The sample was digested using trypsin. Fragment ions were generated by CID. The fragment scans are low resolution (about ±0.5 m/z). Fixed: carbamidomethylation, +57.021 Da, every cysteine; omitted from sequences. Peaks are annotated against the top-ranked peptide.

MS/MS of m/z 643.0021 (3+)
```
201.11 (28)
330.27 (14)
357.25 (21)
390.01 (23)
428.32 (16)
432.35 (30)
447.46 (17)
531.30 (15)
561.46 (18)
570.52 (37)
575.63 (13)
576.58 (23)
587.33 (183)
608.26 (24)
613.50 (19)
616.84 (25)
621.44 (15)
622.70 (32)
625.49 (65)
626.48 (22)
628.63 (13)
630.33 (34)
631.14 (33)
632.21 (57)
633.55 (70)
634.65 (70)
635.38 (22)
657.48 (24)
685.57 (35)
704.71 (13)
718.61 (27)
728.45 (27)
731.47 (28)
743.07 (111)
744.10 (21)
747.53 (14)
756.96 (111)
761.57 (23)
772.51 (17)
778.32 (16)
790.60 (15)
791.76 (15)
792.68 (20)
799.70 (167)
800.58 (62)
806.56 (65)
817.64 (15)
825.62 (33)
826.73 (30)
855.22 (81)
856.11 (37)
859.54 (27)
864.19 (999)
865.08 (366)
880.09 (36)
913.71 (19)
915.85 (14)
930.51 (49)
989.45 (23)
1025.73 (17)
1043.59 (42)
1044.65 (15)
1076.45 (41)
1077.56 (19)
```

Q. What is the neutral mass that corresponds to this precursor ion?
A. The expression (m/z − 1.00728) × 3 evaluates to 1925.984 Da.

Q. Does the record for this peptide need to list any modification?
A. No, none to report.

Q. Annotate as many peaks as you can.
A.
y11^2+: 685.57
y12^2+ +D: 743.07
y14^2+ +EL: 864.19
b2 +TV: 201.11
b7: 806.56
y14-H2O^2+: 855.22
y13^2+ or b14-H2O^2+: 799.70

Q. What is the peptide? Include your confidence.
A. TVELDTFLDDKPIQHR
Probability correct: 0.99

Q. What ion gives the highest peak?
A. m/z 864.19: y14^2+, the last 14 residues (ELDTFLDDKPIQHR), charge 2+.

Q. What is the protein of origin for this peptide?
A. Actin-modulator (A0A8W8M5G4), residues 113 to 128 (not unique: other genes encoding it, 1).

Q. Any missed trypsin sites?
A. Count: 0.

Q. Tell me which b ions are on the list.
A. b2 and b7.